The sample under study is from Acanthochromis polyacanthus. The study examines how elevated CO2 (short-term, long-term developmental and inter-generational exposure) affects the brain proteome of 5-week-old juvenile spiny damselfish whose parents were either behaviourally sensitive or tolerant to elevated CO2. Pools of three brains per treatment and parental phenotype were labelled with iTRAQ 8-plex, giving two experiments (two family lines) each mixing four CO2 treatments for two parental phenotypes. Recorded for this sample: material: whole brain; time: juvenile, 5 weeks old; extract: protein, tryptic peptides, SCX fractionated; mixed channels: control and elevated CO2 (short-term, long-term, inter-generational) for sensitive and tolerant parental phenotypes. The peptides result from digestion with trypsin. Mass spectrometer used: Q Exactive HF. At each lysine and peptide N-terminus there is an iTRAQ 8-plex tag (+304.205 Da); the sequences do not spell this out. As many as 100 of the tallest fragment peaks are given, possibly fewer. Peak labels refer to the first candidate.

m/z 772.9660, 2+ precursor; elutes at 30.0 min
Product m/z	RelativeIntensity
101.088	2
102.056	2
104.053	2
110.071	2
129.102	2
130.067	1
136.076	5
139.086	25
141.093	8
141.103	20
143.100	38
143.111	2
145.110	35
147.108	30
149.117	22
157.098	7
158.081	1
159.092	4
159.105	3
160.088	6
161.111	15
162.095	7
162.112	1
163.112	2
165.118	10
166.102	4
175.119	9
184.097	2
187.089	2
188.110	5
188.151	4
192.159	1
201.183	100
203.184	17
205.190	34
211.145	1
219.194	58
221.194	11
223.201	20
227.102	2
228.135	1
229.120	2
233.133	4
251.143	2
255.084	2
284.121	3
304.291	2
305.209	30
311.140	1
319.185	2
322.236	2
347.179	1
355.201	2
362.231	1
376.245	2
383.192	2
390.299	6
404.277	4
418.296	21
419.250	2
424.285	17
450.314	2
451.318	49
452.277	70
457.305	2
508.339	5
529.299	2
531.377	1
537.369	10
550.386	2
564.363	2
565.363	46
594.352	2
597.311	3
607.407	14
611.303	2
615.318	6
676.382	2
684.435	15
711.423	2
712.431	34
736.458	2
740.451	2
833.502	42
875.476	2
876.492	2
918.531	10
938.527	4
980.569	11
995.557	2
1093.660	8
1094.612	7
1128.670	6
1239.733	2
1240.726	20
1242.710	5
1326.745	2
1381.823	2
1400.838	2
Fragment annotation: 451.32 [y1 +K] | 550.39 [y2 +V] | 607.41 [y3 +G] | 833.50 [y5 +PE] | 980.57 [y6 +F] | 1093.66 [y7 +L] | 452.28 [b1 +F] | 565.36 [b2 +L] | 712.43 [b3 +F] | 938.53 [b5 +PE] | 995.56 [b6 +G] | 1094.61 [b7 +V] | 424.29 [a1] | 537.37 [a2] | 684.44 [a3] | 383.19 [internal PEGV] | 102.06 [immonium E] | 305.21 [intact tag]
Top candidate: FLFPEGVK
Conf.: 99%
Formula: C61[13C]14H117N15[15N]2O17
Calculated monoisotopic mass: 1543.9224 Da
Mass error: -3.2 ppm
Explained intensity: 35%
Protein match: 10-formyltetrahydrofolate dehydrogenase (A0A3Q1G9C9)
Position in protein: 167-174
Organism: Acanthochromis polyacanthus
Order not shown by the fragments: P4-E5